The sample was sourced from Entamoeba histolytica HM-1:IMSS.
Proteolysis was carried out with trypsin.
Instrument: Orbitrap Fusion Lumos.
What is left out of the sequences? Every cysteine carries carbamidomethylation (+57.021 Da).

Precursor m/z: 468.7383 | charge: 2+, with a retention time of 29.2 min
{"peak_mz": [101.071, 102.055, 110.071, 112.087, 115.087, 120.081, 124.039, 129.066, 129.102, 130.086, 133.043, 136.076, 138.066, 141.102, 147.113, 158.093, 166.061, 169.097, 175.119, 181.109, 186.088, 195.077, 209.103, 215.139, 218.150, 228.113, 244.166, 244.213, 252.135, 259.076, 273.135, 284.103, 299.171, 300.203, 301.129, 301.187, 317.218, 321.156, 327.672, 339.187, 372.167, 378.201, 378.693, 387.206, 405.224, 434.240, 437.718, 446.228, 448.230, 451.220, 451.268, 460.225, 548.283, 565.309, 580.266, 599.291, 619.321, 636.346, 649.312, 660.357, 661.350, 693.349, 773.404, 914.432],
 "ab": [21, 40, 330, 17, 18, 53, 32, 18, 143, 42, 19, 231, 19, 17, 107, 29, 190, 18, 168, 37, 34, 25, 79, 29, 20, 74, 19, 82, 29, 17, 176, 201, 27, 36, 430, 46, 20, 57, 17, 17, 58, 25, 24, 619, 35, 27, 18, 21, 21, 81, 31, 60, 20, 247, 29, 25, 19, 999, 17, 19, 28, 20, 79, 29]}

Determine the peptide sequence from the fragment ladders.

A neutral mass of 935.462 Da follows from the precursor at m/z 468.7383 with charge 2+.

y ladder as read from the C-terminus, with water plus a proton (19.018) as the base:
y1 175.119: +156.101 = R
y3 451.268: +276.149 = possibly L/I + Y
y4 565.309: +114.041 = N
y5 636.346: +71.037 = A
y6 773.404: +137.058 = H
The last y ion falls 163.07 short of MH+, which corresponds to Y

b series, N-terminal end first, starting from the mass of a proton (1.007):
b2 301.129: +300.122 = possibly H + Y, or N + W
b3 372.167: +71.038 = A
b5 599.291: +227.124 = possibly A + R, or L/I + N, or Q + V
Remaining mass between the last b ion and MH+ - H2O: 319.17 = possibly R + Y

Given the precursor mass, the b ion at 599.291 and the y ion at 451.268 break bonds that are 113.08 apart: L/I
Given the precursor mass, the b ion at 599.291 and the y ion at 175.119 break bonds that are 163.07 apart: Y

The assignment is YHANLYR, and calculation gives its mass as 935.461 Da. The mass differences alone cannot distinguish L from I.

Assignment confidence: 99%
Matched peaks:
636.346	y5
387.206	y6++
301.129	b2
110.071	immonium H
565.309	y4
136.076	immonium Y
273.135	a2
175.119	y1
773.404	y6
209.103	internal HA
460.225	parent-NH3++
372.167	b3
321.156	y2-NH3
181.109	internal HA-CO
186.088	internal AN
451.268	y3
158.093	y1-NH3
299.171	internal ANL
434.240	y3-NH3
599.291	b5
378.693	y6-NH3++
548.283	y4-NH3
619.321	y5-NH3
112.087	immonium R-NH3